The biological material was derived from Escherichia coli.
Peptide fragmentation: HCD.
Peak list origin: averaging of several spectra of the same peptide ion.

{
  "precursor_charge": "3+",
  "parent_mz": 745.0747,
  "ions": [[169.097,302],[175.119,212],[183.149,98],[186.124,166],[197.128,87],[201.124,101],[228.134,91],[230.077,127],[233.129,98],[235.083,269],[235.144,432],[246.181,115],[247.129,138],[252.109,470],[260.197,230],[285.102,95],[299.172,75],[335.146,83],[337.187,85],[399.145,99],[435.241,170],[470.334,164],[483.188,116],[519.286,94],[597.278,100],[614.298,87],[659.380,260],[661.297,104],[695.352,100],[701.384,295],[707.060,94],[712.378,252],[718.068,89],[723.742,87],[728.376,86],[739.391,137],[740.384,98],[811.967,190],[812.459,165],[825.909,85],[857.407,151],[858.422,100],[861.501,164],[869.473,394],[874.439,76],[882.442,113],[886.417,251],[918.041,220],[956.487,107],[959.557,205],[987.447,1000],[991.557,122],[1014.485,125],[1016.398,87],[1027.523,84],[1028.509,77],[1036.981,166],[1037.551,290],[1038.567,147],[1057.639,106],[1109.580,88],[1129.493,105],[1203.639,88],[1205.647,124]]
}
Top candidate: NHM(ox)LVGGVRPHLYC(cam)LPILK [high, 90%]
Modifications: oxidation on M3 and carbamidomethylation on C14
Elemental formula: C101H165N29O24S2
Share of listed intensity explained: 26%
Labelled peaks: 235.08 = b2-NH3 | 252.11 = b2 | 260.20 = y2 | 335.15 = b3-CH4SO | 399.15 = b3 | 470.33 = y4 | 707.06 = y18³⁺ | 723.74 = p-CH4SO³⁺ | 811.97 = y14²⁺ | 812.46 = y14²⁺ isotope | 825.91 = b14²⁺ | 861.50 = y15²⁺ | 882.44 = b15²⁺ | 918.04 = y16²⁺ | 959.56 = y17-CH4SO²⁺ | 991.56 = y17²⁺